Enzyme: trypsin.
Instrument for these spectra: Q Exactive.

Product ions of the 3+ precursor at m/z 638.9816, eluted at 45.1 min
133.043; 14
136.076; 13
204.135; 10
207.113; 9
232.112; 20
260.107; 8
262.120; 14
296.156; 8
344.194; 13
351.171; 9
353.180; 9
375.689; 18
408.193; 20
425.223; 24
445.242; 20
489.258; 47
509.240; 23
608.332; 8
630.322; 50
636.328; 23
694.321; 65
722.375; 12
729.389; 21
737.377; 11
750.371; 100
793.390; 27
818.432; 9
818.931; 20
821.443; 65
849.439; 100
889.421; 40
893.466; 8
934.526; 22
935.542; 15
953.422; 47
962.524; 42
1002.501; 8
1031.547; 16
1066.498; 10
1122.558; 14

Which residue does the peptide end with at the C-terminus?
Residue: lysine (K).

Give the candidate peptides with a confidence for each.
RGFQFNVIC(+57.02)VGQTGM(+15.99)GK
Certainty: 99%

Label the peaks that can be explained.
{"b6": 750.37, "b7": 849.44, "a7": 821.44, "y7": 694.32, "y7-CH4SO": 630.32, "y9": 953.42, "b4": 489.26, "b8": 962.52, "y9-CH4SO": 889.42, "y8": 793.39, "b7 2+": 425.22, "y5": 509.24, "b5": 636.33, "a8": 934.53, "y8-CH4SO": 729.39, "y5-CH4SO": 445.24, "y4": 408.19, "internal C(+57.02)V-CO": 232.11, "b6 2+": 375.69, "C(cam) immonium": 133.04, "internal FN": 262.12, "b9": 1122.56, "y4-CH4SO": 344.19, "a6": 722.38, "y2": 204.14, "y10": 1066.50, "y3": 351.17, "a5": 608.33, "internal C(+57.02)V": 260.11, "y10-CH4SO": 1002.50}

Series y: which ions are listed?
y2, y3, y4, y5, y7, y8, y9 and y10.

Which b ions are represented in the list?
b4, b5, b6, b7, b8 and b9.